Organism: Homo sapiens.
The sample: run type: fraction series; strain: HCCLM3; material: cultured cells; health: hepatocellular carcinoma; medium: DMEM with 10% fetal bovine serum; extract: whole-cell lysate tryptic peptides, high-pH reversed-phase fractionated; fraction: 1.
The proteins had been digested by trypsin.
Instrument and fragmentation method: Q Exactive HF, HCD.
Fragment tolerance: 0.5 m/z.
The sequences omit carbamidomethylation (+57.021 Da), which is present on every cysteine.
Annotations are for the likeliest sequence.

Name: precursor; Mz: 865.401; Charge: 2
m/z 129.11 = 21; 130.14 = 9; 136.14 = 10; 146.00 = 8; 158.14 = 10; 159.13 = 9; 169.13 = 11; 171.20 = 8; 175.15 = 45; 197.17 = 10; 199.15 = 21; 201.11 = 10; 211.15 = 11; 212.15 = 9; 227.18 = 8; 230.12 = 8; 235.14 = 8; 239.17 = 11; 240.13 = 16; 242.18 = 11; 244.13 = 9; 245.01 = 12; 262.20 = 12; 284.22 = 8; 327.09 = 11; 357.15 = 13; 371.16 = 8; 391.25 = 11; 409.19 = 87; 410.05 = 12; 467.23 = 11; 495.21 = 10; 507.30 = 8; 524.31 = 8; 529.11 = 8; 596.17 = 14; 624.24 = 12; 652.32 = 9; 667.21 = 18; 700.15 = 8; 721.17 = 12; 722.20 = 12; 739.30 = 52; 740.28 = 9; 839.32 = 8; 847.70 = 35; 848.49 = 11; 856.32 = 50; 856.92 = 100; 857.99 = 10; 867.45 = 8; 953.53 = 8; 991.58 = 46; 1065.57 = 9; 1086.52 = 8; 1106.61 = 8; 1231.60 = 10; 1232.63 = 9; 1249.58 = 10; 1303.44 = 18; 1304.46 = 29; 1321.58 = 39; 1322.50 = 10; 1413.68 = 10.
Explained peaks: 175.15 [y1] | 262.20 [y2] | 409.19 [y3] | 524.31 [y4] | 652.32 [y5] | 991.58 [y8] | 1106.61 [y9] | 495.21 [b4] | 624.24 [b5] | 739.30 [b6] | 1321.58 [b11] | 158.14 [y1-NH3] | 244.13 [y2-H2O] | 391.25 [y3-H2O] | 507.30 [y4-NH3] | 239.17 [b2-H2O] | 240.13 [b2-NH3] | 327.09 [b3-NH3] | 721.17 [b6-H2O] | 722.20 [b6-NH3] | 467.23 [a4] | 596.17 [a5] | 856.32 [prec-H2O^2] | 410.05 [y3 isotope] | 740.28 [b6 isotope] | 1322.50 [b11 isotope]
Match: QQSEEDLLLQDFSR with a sodium ion in place of a proton (+21.982 Da); the site is not settled
Reliability: 0.90
Other candidates: -
Protein's organism: Homo sapiens
Measured neutral mass: 1728.787 Da